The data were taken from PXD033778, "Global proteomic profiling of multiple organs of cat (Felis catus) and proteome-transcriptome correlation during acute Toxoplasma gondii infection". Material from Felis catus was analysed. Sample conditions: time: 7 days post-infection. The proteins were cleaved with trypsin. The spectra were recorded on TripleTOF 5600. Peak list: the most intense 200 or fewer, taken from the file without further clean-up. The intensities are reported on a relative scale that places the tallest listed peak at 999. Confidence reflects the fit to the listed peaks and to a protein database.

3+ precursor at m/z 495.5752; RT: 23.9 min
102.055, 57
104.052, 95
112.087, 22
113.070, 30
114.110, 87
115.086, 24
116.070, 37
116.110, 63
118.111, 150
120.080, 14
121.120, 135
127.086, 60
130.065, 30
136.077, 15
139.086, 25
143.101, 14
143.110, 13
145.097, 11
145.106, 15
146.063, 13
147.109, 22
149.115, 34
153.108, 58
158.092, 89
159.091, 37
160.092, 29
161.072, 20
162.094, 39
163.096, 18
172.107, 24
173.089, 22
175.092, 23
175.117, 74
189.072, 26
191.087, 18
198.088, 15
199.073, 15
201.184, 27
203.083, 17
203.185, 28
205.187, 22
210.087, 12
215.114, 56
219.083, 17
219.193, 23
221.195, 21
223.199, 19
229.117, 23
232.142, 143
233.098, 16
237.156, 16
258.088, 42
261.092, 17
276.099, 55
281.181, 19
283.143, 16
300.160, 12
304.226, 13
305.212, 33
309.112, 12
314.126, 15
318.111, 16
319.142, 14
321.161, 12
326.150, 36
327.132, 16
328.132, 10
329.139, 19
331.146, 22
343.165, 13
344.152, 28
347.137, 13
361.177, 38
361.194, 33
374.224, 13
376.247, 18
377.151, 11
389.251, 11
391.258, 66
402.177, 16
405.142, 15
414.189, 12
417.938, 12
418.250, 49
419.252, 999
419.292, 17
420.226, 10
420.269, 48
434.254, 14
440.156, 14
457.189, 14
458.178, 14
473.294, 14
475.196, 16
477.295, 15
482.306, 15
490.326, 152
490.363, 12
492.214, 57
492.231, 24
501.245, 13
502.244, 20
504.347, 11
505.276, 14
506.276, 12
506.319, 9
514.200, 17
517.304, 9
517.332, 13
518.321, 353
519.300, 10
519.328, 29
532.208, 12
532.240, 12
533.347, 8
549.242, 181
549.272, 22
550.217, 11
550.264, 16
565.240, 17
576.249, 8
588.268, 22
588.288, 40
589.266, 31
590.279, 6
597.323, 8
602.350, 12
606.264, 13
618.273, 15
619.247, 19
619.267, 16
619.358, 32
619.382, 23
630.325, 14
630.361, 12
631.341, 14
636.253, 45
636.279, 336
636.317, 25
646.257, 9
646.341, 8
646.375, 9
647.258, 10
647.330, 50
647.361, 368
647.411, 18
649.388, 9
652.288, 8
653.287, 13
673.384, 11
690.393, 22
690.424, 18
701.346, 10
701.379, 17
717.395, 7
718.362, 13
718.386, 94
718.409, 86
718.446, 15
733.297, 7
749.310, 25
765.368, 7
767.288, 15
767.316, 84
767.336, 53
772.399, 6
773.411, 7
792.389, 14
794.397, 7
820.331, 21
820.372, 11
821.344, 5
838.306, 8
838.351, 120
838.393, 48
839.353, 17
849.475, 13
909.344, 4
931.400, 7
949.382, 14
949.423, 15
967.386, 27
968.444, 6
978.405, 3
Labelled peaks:
102.055,imm(E)
104.052,imm(M)
112.087,imm(R-NH3)
114.110,tag reporter
116.110,tag reporter
118.111,tag reporter
121.120,tag reporter
158.092,y1-NH3
175.117,y1
203.083,int(AM)
215.114,y2-NH3
229.117,int(VE)
232.142,y2
258.088,int(MSG-H2O)
261.092,int(ME)
276.099,int(MSG)
305.212,intact tag
318.111,int(GME)
343.165,y3-H2O
344.152,y3-NH3
347.137,int(AMSG)
361.177,y3
391.258,a1
405.142,int(SGME)
419.252,b1
475.196,y4-NH3
490.326,a2
492.231,y4
518.321,b2
519.328,b2 iso1
532.208,y5-NH3
549.242,y5
618.273,y6-H2O
619.247,y6-NH3
619.382,a3
630.325,b3-NH3
636.279,y6
647.361,b3
701.379,b4-NH3
718.409,b4
749.310,y7-H2O
767.316,y7
820.331,y8-H2O
838.351,y8
839.353,y8 iso1
949.382,y9-H2O
967.386,y9
Call: (itraq8)-NVEAMSGMEGR, confident, 99%
PTMs: an iTRAQ 8-plex tag on the N-terminus
Backbone bonds with an ion: 10 of 10
Protein: Troponin I1, slow skeletal type (TNNI1, A0ABI7W7Z1)
Position in protein: 164-174
Neutral mass: 1483.704 Da
Stretches of unproven order: none